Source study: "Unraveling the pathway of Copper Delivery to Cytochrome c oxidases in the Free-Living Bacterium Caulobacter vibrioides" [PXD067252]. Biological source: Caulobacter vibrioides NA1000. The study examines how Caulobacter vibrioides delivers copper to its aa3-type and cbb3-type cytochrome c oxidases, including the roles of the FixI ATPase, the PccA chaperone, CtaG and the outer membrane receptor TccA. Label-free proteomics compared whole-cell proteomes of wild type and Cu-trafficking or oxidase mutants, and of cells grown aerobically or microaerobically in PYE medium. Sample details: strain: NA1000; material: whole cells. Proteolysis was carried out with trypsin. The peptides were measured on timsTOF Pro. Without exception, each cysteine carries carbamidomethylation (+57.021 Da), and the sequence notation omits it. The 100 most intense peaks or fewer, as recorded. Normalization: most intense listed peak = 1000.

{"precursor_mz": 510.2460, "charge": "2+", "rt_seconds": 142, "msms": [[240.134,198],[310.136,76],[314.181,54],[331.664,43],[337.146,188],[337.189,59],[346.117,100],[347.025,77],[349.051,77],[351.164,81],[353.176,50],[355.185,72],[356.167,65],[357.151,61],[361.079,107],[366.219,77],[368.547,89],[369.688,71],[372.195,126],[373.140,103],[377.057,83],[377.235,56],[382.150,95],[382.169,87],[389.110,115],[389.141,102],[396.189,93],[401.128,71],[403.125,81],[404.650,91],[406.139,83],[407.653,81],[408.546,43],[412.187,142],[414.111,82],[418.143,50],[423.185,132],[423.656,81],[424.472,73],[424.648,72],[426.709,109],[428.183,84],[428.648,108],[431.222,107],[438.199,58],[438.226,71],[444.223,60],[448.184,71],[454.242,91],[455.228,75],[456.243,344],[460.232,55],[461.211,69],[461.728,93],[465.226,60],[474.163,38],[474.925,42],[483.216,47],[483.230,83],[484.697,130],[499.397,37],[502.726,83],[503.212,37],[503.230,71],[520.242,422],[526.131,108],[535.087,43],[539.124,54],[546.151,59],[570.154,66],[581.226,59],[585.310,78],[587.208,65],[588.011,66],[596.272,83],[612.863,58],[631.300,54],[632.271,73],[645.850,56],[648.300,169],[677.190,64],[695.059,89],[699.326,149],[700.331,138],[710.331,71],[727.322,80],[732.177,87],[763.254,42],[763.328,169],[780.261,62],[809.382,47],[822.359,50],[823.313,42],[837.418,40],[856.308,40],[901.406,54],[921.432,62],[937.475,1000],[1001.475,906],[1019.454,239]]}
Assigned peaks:
y(3) 423.19
y(4) 520.24
y(5) 648.30
y(6) 763.33
y(6)++ 382.17
y(4)-CH4SO 456.24
y(4)-NH3 503.21
y(6)-CH4SO 699.33
b(2)-NH3 240.13
b(4)-NH3 483.22
b(7)-CH4SO 809.38
b(7)-H2O++ 428.18
y(6)-CH4SO isotope 700.33
Putative peptide: QKDQPM[Oxidation]EK, very likely, 90%
Modifications: oxidation on M6
Molecular formula: C41H70N12O16S
Error: +2.1 ppm
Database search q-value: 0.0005
From protein: 2-oxoacid ferredoxin oxidoreductase Vor (vor, A0A0H3CCR2)
Residues: 237-244
Species: Caulobacter vibrioides
Residues the ladder does not order: Q1-K2, M6-K8